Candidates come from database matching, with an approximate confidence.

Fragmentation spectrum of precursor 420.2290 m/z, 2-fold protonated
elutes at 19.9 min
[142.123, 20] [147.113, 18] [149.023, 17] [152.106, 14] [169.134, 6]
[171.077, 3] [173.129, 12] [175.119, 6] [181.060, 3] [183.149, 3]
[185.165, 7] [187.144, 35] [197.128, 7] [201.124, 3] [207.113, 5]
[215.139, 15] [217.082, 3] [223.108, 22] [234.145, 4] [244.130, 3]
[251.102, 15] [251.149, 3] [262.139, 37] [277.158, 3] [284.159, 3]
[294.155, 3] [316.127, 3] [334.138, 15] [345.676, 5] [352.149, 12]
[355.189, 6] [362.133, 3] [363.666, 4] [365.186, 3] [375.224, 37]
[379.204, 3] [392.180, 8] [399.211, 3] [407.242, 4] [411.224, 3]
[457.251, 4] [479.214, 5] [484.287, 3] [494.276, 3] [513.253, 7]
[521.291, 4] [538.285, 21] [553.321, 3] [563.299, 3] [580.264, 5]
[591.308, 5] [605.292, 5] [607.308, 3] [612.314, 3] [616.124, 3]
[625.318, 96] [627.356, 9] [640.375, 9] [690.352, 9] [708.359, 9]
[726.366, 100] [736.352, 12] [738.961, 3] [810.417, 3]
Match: LTSYLDK (very strong)
Modified residues: none
Precursor mass error: -0.2 ppm
Explained intensity: 66%
Bonds covered: 6 of 6
Peaks accounted for:
726.37,y6+
625.32,y5+
375.22,y3+
262.14,y2+
187.14,a2+
223.11,int. SY-CO
538.29,y4+
147.11,y1+
215.14,b2+
334.14,int. TSY-H2O
251.10,int. SY
352.15,int. TSY
708.36,y6-H2O+
392.18,int. YLD
197.13,b2-H2O+
479.21,int. SYLD
244.13,y2-H2O+
607.31,y5-H2O+
411.22,parent-H2O++
284.16,b3-H2O+

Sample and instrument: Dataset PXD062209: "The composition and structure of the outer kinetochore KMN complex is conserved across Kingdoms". This sample is of Arabidopsis thaliana origin. Affinity purification coupled to mass spectrometry in Arabidopsis cell suspension cultures was used to define the composition of the outer kinetochore KMN complex in plants. DSN1, CSM1 (N- and C-terminal GSrhino fusions) and KNL1 (N-terminal fusion) served as baits, each purified in triplicate. Interactors were filtered against a large control AP-MS dataset of non-related baits. Conditions of this sample: material: cell suspension culture; extract: GSrhino affinity purification, on-bead digest. Protease for the digest: trypsin. Acquisition instrument: Q Exactive.